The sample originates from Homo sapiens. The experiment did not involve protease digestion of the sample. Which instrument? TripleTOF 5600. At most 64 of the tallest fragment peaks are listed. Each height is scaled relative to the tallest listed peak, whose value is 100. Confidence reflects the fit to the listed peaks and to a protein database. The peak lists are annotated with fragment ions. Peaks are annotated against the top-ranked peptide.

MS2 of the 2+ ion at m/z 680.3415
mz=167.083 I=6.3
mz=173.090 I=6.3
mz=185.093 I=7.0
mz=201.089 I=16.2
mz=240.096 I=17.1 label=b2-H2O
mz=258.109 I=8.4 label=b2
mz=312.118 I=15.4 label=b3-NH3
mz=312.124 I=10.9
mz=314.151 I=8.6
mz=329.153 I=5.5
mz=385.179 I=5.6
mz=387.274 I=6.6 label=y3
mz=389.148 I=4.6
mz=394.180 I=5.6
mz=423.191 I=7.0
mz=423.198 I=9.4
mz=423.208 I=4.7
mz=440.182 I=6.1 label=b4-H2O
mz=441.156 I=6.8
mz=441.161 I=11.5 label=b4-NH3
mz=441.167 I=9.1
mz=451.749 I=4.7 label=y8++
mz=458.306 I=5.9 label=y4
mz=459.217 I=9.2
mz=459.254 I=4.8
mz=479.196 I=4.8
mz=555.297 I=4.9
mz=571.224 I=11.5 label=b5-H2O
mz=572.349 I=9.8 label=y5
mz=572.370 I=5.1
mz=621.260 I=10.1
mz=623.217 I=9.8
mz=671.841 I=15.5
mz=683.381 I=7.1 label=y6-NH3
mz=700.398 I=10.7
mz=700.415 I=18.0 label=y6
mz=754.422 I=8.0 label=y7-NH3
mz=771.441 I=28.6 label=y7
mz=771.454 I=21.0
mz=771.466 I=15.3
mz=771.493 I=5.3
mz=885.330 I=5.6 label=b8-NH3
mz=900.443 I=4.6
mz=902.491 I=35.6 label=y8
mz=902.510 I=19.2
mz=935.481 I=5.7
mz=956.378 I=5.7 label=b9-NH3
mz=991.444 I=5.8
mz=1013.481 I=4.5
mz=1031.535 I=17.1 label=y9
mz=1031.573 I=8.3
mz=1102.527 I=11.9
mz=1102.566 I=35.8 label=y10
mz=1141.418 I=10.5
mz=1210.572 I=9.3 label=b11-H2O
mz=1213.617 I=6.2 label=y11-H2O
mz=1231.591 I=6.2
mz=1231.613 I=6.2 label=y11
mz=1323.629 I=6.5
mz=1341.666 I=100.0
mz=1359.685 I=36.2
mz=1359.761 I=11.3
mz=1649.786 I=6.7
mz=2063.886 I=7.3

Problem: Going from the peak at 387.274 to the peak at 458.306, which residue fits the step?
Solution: A difference of 71.032 is observed; it matches alanine (A), residue mass 71.037.

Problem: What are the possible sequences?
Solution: QEAEMAQNAVRL
Match probability: 0.99
Other possibilities: nothing close

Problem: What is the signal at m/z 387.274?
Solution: The ion y3 accounts for m/z 387.274: the last 3 residues (VRL), charge 1+.

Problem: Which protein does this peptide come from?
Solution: Catenin beta-1 (CTNNB1, P35222), residues 476 to 487.

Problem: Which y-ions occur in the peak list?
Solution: y3, y4, y5, y6, y7, y8, y9, y10 and y11.

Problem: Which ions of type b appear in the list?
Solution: b2.